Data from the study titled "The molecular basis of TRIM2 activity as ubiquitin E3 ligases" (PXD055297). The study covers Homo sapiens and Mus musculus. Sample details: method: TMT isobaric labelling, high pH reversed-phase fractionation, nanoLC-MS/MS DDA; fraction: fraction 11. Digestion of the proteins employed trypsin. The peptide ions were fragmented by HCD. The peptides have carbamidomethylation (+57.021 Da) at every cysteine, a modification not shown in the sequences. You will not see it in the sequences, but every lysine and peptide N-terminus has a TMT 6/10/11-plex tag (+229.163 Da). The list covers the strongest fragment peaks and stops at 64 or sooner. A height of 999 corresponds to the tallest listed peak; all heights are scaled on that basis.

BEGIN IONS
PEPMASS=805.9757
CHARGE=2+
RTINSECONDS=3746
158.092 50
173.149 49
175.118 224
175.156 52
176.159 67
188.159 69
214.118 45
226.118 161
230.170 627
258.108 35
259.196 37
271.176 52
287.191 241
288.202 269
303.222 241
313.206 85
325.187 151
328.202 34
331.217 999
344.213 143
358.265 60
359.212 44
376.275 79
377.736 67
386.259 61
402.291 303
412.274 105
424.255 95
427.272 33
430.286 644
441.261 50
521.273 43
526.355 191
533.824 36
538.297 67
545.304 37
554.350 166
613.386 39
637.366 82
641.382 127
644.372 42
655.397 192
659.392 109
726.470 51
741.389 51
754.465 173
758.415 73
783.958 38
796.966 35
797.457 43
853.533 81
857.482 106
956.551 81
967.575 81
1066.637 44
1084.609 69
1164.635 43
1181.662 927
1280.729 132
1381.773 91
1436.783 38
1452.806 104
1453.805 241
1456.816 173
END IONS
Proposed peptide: TVPQVVNVQELR [very high, 99%]
PTMs: only the fixed ones
Molecular formula: C68[13C]4H124N19[15N]O21
Calculated mass: 1609.9354 Da
Mass error: +0.9 ppm
Share of listed intensity explained: 71%
Backbone bonds with an ion: 10 of 11
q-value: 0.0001
Protein match: Nuclear pore complex protein Nup214 (Nup214, Q80U93)
Position in protein: 1124-1135
Assignments: 331.217 b1; 1181.662 y10; 430.286 b2; 230.170 intact tag; 402.291 a2; 288.202 y2; 303.222 a1; 175.118 y1; 655.397 b4; 754.465 b5; 226.118 internal PQ; 325.187 internal VPQ; 1280.729 y11; 857.482 y7; 412.274 b2-H2O; 424.255 internal VPQV; 637.366 internal PQVVNV; 967.575 b7; 956.551 y8; 853.533 b6; 758.415 y6; 1084.609 y9; 538.297 internal PQVVN; 271.176 y2-NH3; 726.470 a5; 741.389 y6-NH3; 158.092 y1-NH3; 214.118 internal VN; 1066.637 b8; 1164.635 y10-NH3; 797.457 precursor-NH3++; 644.372 y5; 545.304 y4; 796.966 precursor-H2O++; 258.108 internal QE